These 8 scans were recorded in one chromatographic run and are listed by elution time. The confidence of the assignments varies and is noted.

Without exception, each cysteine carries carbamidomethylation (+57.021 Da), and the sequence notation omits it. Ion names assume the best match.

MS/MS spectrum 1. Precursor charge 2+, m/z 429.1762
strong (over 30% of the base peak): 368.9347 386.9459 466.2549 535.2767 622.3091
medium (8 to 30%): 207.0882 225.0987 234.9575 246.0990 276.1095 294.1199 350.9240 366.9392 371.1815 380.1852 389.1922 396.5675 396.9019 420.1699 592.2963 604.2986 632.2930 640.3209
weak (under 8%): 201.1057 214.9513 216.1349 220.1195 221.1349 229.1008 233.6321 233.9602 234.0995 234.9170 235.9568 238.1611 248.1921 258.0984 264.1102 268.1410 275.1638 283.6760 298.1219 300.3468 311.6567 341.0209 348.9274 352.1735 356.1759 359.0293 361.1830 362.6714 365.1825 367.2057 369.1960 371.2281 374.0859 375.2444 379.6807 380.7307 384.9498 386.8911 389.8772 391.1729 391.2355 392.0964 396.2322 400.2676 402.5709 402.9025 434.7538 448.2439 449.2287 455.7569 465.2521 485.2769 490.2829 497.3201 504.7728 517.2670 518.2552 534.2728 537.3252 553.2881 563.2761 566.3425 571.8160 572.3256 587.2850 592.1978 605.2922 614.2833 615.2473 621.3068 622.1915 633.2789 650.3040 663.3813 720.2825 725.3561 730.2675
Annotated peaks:
mz,ion
238.1611,y(2) +GR[Label:13C(6)]
369.1960,y(3) +M
466.2549,y(4) +P
233.6321,y(4)++
720.2825,y(6) +SS[Phospho]
225.0987,b(2) +HS
392.0964,b(3) +S[Phospho]
221.1349,y(2)-NH3
352.1735,y(3)-NH3
448.2439,y(4)-H2O
449.2287,y(4)-NH3
535.2767,y(5)-H3PO4
615.2473,y(5)-H2O
268.1410,y(5)-H3PO4++
622.3091,y(6)-H3PO4
311.6567,y(6)-H3PO4++
207.0882,b(2)-H2O
294.1199,b(3)-H3PO4
374.0859,b(3)-H2O
391.1729,b(4)-H3PO4
380.1852,precursor-H3PO4++
420.1699,precursor-H2O++
Suggested sequence: HSS[Phospho]PMGR[Label:13C(6)] (0.98)
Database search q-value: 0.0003
Observed mass: 856.338 Da

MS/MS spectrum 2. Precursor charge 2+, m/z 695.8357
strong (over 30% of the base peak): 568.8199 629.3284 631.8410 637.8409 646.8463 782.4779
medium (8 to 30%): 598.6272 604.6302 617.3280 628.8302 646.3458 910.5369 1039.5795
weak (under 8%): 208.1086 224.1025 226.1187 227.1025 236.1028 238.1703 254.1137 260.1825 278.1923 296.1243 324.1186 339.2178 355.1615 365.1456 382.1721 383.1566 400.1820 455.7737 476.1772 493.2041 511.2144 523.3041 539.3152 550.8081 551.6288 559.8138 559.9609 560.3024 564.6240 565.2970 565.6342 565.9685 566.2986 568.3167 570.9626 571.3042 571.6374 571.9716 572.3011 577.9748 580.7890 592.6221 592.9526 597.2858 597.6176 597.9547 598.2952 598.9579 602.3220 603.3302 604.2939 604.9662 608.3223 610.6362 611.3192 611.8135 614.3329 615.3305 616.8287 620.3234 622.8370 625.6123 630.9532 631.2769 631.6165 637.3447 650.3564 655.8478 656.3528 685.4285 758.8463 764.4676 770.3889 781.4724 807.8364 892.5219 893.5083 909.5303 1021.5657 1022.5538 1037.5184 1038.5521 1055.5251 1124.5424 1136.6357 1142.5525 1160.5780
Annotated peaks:
mz,ion
238.1703,y(2) +SK[Label:2H(4)]
339.2178,y(3) +T
523.3041,y(5) +PS
685.4285,y(6) +R[Label:13C(6)]
782.4779,y(7) +P
910.5369,y(8) +Q
455.7737,y(8)++
1039.5795,y(9) +E
1136.6357,y(10) +P
568.8199,y(10)++
764.4676,y(7)-H2O
892.5219,y(8)-H2O
893.5083,y(8)-NH3
1021.5657,y(9)-H2O
1022.5538,y(9)-NH3
559.8138,y(10)-H2O++
560.3024,y(10)-NH3++
603.3302,y(11)-H3PO4++
254.1137,b(3)-H3PO4
383.1566,b(4)-H3PO4
511.2144,b(5)-H3PO4
770.3889,b(7)-H3PO4
1055.5251,b(10)-H3PO4
1142.5525,b(11)-H3PO4
646.8463,precursor-H3PO4++
226.1187,int QP
227.1025,int PE
260.1825,int PR[Label:13C(6)]
355.1615,int PEQ
614.3329,int PEQPR[Label:13C(6)]
Suggested sequence: SS[Phospho]PEQPR[Label:13C(6)]PSTSK[Label:2H(4)] (0.95)
Observed mass: 1389.657 Da

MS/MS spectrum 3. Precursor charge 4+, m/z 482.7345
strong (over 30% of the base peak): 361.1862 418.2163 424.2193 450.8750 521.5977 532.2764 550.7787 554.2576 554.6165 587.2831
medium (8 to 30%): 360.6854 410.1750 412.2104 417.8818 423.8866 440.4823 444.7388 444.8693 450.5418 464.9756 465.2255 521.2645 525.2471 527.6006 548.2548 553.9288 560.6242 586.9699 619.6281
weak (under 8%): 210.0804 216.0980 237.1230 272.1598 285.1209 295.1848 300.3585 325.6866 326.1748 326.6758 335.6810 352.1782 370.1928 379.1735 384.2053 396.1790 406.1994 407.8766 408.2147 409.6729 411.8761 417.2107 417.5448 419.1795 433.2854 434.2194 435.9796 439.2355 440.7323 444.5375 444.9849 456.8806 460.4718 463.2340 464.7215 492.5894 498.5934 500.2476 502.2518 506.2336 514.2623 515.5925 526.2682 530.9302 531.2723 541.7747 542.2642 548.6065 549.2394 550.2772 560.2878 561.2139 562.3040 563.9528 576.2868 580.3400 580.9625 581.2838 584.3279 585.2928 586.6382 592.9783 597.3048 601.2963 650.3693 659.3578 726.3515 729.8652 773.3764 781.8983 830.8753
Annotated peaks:
mz,ion
295.1848,y(3) +GGR[Label:13C(6)]
439.2355,y(5) +GS
526.2682,y(6) +S
597.3048,y(7) +A
726.3515,y(8) +E
444.7388,y(9)++ +R[Label:13C(6)]
502.2518,y(10)++ +D
550.7787,y(11)++ +P
506.2336,y(14)+++ +SR[Label:13C(6)]S[Phospho]
525.2471,y(15)+++ +G
830.8753,y(16)++ +S
554.2576,y(16)+++
587.2831,y(17)+++ +V
619.6281,y(18)+++ +P
464.9756,y(18)++++
444.5375,b(12)+++
541.7747,y(11)-H2O++
542.2642,y(11)-NH3++
585.2928,y(12)-H3PO4++
781.8983,y(16)-H3PO4++
216.0980,int ASG
465.2255,y(18)++++ isotope
Suggested sequence: APVSGSR[Label:13C(6)]S[Phospho]PDR[Label:13C(6)]EASGSGGR[Label:13C(6)] (0.70) or APVS[Phospho]GSR[Label:13C(6)]SPDR[Label:13C(6)]EASGSGGR[Label:13C(6)] (0.20) or APVSGS[Phospho]R[Label:13C(6)]SPDR[Label:13C(6)]EASGSGGR[Label:13C(6)] (0.10)
Too few site-determining ions to place the modification firmly.
Observed mass: 1926.909 Da

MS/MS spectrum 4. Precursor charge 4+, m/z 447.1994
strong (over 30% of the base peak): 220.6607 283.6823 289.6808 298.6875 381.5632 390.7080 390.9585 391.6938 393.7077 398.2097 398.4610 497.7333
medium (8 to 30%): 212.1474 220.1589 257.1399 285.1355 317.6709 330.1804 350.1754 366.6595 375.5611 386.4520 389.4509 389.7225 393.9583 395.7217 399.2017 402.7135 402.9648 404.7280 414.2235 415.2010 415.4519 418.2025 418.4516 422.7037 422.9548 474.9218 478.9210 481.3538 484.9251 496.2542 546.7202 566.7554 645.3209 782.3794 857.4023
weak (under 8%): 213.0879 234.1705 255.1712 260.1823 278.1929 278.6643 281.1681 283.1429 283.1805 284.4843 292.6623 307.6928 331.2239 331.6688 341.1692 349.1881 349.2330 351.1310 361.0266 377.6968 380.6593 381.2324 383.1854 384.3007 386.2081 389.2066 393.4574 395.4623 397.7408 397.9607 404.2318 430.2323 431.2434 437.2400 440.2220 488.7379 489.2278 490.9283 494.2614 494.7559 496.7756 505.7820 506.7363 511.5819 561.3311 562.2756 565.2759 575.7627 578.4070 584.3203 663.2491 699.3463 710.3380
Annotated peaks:
mz,ion
220.6607,y(3)++ +PR[Label:13C(6)]R[Label:13C(6)]
285.1355,b(2) +HF
584.3203,b(4) +R[Label:13C(6)]H
292.6623,b(4)++
699.3463,b(5) +D
350.1754,b(5)++
546.7202,b(8)++ +T[Phospho]PD
212.1474,y(3)-NH3++
255.1712,y(4)-H3PO4++
298.6875,y(5)-H3PO4++
404.7280,y(7)-H3PO4++
430.2323,b(3)-NH3
341.1692,b(5)-H2O++
782.3794,b(6)-H3PO4
391.6938,b(6)-H3PO4++
440.2220,b(7)-H3PO4++
497.7333,b(8)-H3PO4++
257.1399,a(2)
422.7037,precursor-H3PO4++++
422.9548,precursor-H3PO4++++ isotope
Suggested sequence: HFR[Label:13C(6)]HDT[Phospho]PDSS[Phospho]PR[Label:13C(6)]R[Label:13C(6)] (0.95)
Observed mass: 1784.768 Da

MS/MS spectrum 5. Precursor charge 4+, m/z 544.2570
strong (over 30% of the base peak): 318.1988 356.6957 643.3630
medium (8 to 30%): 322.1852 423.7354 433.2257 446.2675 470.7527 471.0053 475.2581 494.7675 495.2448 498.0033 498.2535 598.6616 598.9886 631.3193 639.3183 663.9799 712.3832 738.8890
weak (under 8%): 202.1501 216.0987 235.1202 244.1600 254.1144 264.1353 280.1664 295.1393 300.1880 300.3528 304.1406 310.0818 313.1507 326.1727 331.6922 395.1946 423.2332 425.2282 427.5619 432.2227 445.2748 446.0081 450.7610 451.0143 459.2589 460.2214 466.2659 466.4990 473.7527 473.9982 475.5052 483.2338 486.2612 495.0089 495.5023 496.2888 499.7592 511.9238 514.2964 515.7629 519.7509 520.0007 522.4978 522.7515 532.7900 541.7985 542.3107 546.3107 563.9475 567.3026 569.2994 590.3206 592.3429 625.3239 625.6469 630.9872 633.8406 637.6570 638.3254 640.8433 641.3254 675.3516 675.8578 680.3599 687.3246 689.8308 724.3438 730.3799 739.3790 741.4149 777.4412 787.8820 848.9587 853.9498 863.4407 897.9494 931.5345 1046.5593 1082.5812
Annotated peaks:
mz,ion
318.1988,y(2) +HR[Label:13C(6)]
433.2257,y(3) +D
546.3107,y(4) +L
643.3630,y(5) +P
322.1852,y(5)++
689.8308,y(11)++
460.2214,y(11)+++
663.9799,y(16)+++
522.4978,y(17)++++ +P
300.1880,y(2)-H2O
712.3832,y(6)-H3PO4
356.6957,y(6)-H3PO4++
931.5345,y(8)-H3PO4
1046.5593,y(9)-H3PO4
640.8433,y(11)-H3PO4++
724.3438,y(12)-H3PO4++
897.9494,y(15)-H3PO4++
264.1353,b(3)-H2O
633.8406,b(12)-H3PO4++
295.1393,int PSQ-H2O
313.1507,int PSQ
326.1727,int PLD
445.2748,int PSQK[Label:2H(4)]
569.2994,int PHDSK[Label:2H(4)]
522.7515,y(17)++++ isotope
Suggested sequence: SPPSQK[Label:2H(4)]S[Phospho]PHDSK[Label:2H(4)]S[Phospho]PLDHR[Label:13C(6)] (0.90) or S[Phospho]PPSQK[Label:2H(4)]SPHDSK[Label:2H(4)]S[Phospho]PLDHR[Label:13C(6)] (0.05)
Too few site-determining ions to place the modification firmly.
Observed mass: 2172.999 Da

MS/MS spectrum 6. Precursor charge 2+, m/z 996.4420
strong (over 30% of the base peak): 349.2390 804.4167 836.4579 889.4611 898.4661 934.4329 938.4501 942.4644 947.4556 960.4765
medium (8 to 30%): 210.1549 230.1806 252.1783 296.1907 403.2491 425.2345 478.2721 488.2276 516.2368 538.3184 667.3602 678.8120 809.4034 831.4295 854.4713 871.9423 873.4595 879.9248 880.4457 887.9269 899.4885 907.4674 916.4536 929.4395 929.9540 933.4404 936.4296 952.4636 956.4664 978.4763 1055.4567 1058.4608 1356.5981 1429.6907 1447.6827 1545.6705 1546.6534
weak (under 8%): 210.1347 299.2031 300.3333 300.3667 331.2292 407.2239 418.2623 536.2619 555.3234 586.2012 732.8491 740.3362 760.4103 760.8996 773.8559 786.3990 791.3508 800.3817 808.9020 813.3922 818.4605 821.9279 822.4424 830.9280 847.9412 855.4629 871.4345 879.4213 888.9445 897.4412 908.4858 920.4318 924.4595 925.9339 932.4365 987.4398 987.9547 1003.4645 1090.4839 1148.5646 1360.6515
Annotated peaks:
mz,ion
349.2390,y(3) +PK[Label:2H(4)]T
516.2368,y(4) +S[Phospho]
934.4329,y(8)
296.1907,b(2) +YK[Label:2H(4)]
425.2345,b(3) +E
538.3184,b(4) +I
667.3602,b(5) +E
804.4167,b(6) +H
331.2292,y(3)-H2O
418.2623,y(4)-H3PO4
555.3234,y(5)-H3PO4
836.4579,y(8)-H3PO4
1003.4645,y(9)-H3PO4
1090.4839,y(10)-H3PO4
1356.5981,y(12)-H3PO4
407.2239,b(3)-H2O
960.4765,b(8)-H3PO4
1545.6705,b(13)-H3PO4
887.9269,b(15)-H3PO4++
947.4556,precursor-H3PO4++
987.4398,precursor-H2O++
230.1806,int PK[Label:2H(4)]
586.2012,int PPSHS[Phospho]
Suggested sequence: YK[Label:2H(4)]EIEHSS[Phospho]PPSHS[Phospho]PK[Label:2H(4)]T (0.95)
Observed mass: 1990.869 Da

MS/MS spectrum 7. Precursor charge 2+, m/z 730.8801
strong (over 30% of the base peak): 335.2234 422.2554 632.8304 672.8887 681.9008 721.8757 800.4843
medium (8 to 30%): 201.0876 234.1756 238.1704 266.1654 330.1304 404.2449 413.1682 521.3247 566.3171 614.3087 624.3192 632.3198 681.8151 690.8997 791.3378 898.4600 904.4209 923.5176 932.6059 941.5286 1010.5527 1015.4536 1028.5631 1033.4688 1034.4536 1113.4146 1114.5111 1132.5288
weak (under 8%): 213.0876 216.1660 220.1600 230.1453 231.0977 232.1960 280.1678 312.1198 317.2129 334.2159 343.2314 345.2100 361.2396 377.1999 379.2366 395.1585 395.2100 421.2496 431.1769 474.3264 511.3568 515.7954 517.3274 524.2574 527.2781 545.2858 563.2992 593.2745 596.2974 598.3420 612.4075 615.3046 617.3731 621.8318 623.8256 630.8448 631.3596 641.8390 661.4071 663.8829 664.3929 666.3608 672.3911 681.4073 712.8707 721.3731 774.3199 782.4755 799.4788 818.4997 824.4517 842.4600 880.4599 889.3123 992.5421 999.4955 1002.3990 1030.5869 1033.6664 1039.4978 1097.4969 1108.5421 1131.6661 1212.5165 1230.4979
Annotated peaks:
mz,ion
238.1704,y(2) +SK[Label:2H(4)]
335.2234,y(3) +P
422.2554,y(4) +S
521.3247,y(5) +V
898.4600,y(8) +S[Phospho]PL
1030.5869,y(9) +K[Label:2H(4)]
515.7954,y(9)++
566.3171,y(10)++ +T
630.8448,y(11)++ +E
666.3608,y(12)++ +A
201.0876,b(2) +EA
330.1304,b(3) +E
431.1769,b(4) +T
563.2992,b(5) +K[Label:2H(4)]
1039.4978,b(9)
220.1600,y(2)-H2O
317.2129,y(3)-H2O
404.2449,y(4)-H2O
800.4843,y(8)-H3PO4
932.6059,y(9)-H3PO4
517.3274,y(10)-H3PO4++
621.8318,y(11)-H2O++
312.1198,b(3)-H2O
413.1682,b(4)-H2O
545.2858,b(5)-H2O
632.3198,b(6)-H3PO4
842.4600,b(8)-H3PO4
941.5286,b(9)-H3PO4
1028.5631,b(10)-H3PO4
721.8757,precursor-H2O++
213.0876,int ET-H2O
216.1660,int TK[Label:2H(4)]-H2O
231.0977,int ET
234.1756,int TK[Label:2H(4)]
Suggested sequence: EAETK[Label:2H(4)]S[Phospho]PLVSPSK[Label:2H(4)] (0.99)
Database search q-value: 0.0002
Observed mass: 1459.746 Da

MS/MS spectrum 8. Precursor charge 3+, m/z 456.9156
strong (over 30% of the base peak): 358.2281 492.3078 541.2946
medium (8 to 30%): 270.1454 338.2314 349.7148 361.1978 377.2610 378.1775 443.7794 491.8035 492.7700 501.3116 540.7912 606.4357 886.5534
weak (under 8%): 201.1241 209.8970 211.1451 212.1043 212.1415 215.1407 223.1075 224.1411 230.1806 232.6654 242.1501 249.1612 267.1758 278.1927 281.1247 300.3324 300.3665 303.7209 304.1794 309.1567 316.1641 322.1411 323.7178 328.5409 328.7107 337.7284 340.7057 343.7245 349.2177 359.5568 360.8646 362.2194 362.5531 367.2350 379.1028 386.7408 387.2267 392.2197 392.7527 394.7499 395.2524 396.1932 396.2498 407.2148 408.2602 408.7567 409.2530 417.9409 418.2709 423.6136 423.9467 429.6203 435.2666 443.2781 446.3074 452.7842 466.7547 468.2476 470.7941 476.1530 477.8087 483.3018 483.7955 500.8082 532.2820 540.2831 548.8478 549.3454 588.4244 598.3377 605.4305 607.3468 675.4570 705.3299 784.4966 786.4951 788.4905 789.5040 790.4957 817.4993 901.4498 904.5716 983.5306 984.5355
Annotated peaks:
mz,ion
377.2610,y(3) +PVR[Label:13C(6)]
606.4357,y(5) +PK[Label:2H(4)]
303.7209,y(5)++
387.2267,y(6)++ +S[Phospho]
984.5355,y(8) +PN
492.7700,y(8)++
541.2946,y(9)++ +P
361.1978,y(9)+++
675.4570,y(6)-H3PO4
338.2314,y(6)-H3PO4++
789.5040,y(7)-H3PO4
395.2524,y(7)-H3PO4++
886.5534,y(8)-H3PO4
443.7794,y(8)-H3PO4++
492.3078,y(9)-H3PO4++
548.8478,y(10)-H3PO4++
270.1454,b(3)-H2O
201.1241,int SL
211.1451,int LP
212.1043,int PN
230.1806,int PK[Label:2H(4)]
309.1567,int PPN
379.1028,int PNS[Phospho]
476.1530,int PPNS[Phospho]
705.3299,int PPNS[Phospho]PK[Label:2H(4)]
Suggested sequence: SSLPPNS[Phospho]PK[Label:2H(4)]PVR[Label:13C(6)] (0.99)
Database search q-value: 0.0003
Observed mass: 1367.725 Da

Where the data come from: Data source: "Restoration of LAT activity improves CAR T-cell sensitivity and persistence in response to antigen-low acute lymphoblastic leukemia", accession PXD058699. The sample was prepared from Homo sapiens. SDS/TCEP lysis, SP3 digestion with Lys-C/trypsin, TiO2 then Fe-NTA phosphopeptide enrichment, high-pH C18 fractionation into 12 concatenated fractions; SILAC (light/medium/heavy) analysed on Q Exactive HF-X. Experimental condition: strain: Jurkat (CD22BBz CAR clone) co-incubated with NALM6; material: cells; time: 15 min co-incubation; extract: phosphopeptides (TiO2 and Fe-NTA enrichment); fraction: high pH fraction 11. Digestion enzyme: trypsin. MS instrument: Q Exactive HF-X | fragmentation: HCD.